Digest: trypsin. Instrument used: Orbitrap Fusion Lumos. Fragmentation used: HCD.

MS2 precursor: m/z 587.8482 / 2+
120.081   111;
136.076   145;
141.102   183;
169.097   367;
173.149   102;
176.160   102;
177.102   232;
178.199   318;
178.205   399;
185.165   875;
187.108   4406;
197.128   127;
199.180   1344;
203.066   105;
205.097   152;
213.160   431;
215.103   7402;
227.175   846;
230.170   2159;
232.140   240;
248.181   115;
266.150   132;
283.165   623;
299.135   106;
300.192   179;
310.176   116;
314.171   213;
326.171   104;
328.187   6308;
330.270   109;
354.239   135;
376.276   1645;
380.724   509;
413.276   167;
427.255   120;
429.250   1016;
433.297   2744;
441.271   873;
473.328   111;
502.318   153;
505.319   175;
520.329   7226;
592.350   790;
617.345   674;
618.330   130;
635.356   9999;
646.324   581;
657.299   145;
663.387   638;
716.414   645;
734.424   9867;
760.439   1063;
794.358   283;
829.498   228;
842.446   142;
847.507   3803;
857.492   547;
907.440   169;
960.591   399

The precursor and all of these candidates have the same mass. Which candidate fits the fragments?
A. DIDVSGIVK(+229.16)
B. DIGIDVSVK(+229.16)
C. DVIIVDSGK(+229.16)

Answer: C
In terms of matched b and y ions, the counts are 1 for A, 1 for B and 10 for C.

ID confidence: firm
Fragment annotation: y1 = 376.28, y2 = 433.30, y3 = 520.33, y4 = 635.36, y5 = 734.42, y6 = 847.51, y7 = 960.59, b2 = 215.10, b3 = 328.19, b4 = 441.27, y3-H2O = 502.32, y4-H2O = 617.35, y4-NH3 = 618.33, y5-H2O = 716.41, y6-H2O = 829.50, b3-H2O = 310.18, a2 = 187.11, a3 = 300.19, a4 = 413.28, internal VI-CO = 185.17, internal II-CO = 199.18, internal DS = 203.07, internal VI = 213.16, internal II = 227.18, intact tag = 230.17